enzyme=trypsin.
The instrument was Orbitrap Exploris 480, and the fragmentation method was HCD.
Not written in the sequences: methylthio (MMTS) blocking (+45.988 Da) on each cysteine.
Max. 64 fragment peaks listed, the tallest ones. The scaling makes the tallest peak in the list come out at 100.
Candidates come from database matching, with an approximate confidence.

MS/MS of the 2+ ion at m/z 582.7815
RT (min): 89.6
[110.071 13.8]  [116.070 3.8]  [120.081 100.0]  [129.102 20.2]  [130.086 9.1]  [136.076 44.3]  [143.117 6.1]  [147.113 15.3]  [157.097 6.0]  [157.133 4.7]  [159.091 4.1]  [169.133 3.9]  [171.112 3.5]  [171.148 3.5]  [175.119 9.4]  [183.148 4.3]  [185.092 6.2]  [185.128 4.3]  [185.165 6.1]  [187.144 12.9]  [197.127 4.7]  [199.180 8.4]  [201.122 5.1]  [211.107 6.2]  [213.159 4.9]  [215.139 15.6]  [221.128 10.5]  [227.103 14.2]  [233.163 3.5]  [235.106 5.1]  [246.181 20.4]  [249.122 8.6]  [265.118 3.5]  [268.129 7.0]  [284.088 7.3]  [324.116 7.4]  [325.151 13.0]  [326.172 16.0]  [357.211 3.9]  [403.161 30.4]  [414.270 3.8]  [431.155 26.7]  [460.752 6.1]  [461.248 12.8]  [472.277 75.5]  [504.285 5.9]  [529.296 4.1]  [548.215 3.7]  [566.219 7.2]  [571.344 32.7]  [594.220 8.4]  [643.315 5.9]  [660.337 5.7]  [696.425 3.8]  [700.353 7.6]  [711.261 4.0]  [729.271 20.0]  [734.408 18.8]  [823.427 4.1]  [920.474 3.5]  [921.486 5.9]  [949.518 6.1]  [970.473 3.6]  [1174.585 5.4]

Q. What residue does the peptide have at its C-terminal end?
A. K, that is, lysine.

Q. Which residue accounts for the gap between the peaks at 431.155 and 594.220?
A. The gap equals 163.065 and corresponds to tyrosine (Y), which has a residue mass of 163.063.

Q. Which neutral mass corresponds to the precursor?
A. That works out to 1163.548 Da: (m/z − 1.00728) × 2.

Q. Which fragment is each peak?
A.
147.113 y1+
246.181 y2+
472.277 y4+
571.344 y5+
734.408 y6+
284.088 b3+
431.155 b4+
594.220 b5+
129.102 y1-H2O+
130.086 y1-NH3+
357.211 y3-H2O+
403.161 a4+
169.133 int VP-CO
197.127 int VP
227.103 int PE
326.172 int VPE
120.081 F immonium
136.076 Y immonium

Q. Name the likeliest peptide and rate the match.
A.
1) (-17.03)-QGDFYVPEVK, near certain

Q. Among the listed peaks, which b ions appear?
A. b3, b4 and b5.